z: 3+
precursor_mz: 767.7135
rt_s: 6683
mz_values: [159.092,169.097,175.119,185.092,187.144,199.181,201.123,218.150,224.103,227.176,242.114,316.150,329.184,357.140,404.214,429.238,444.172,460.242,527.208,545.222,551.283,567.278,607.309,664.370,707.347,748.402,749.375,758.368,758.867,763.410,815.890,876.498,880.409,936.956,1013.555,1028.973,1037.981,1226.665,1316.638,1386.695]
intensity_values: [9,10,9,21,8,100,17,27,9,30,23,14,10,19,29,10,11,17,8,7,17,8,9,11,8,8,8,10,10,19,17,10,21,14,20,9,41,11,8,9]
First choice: LISDIEDEC(cam)GGVHIRFPSEK [99%]
Modifications: carbamidomethylation on C9
Formula: C99H157N27O34S
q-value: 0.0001
Species: Caenorhabditis elegans
Neutral mass: 2300.119 Da
What each peak is: 460.242 y4 | 607.309 y5 | 763.410 y6 | 876.498 y7 | 1013.555 y8 | 1226.665 y11 | 1386.695 y12 | 758.368 y13^2+ | 815.890 y14^2+ | 880.409 y15^2+ | 936.956 y16^2+ | 1037.981 y18^2+ | 227.176 b2 | 429.238 b4 | 749.375 y13-H2O^2+ | 1028.973 y18-H2O^2+ | 199.181 a2 | 185.092 int. PS | 201.123 int. IS | 316.150 int. ISD | 758.867 y13^2+ M+1

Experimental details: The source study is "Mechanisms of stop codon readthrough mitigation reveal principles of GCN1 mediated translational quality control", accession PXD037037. The study's record names Caenorhabditis elegans and Homo sapiens. Digestion enzyme: trypsin. Fragment spectra were generated by HCD and measured on Q Exactive HF.